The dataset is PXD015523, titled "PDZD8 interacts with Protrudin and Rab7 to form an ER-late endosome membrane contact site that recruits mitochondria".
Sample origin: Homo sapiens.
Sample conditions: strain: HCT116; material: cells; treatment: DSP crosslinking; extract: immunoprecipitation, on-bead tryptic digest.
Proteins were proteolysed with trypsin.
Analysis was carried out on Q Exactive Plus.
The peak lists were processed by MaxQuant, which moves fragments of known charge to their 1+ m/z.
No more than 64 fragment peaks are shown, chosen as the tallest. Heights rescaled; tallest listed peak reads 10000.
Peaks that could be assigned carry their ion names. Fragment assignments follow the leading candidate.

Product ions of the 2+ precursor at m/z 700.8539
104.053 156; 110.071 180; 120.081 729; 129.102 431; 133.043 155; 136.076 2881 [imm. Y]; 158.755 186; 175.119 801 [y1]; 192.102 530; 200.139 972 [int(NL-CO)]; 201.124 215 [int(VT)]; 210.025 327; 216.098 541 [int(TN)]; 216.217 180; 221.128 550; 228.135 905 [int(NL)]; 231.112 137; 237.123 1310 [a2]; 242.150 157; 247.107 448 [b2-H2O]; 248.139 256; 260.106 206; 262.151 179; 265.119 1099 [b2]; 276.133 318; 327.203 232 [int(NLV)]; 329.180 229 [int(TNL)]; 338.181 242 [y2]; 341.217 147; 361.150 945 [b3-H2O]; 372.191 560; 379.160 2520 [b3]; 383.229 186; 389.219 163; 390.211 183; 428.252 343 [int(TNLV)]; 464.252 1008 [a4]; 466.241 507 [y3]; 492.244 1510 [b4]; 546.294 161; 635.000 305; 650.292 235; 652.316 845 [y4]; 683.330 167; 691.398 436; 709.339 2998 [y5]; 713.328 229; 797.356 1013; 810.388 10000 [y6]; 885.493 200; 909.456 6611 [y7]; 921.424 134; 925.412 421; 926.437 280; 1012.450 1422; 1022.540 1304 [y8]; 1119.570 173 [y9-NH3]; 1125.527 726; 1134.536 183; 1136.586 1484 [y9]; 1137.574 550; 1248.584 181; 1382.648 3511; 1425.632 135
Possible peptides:
1. YTNLVTGWQYR - confident
Mods: none; Monoisotopic mass: 1399.6884 Da; Explained intensity: 71%; Cleavages seen: 9 of 10; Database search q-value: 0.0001; Observed mass: 1399.693 Da; Order taken from the database: Y1-T2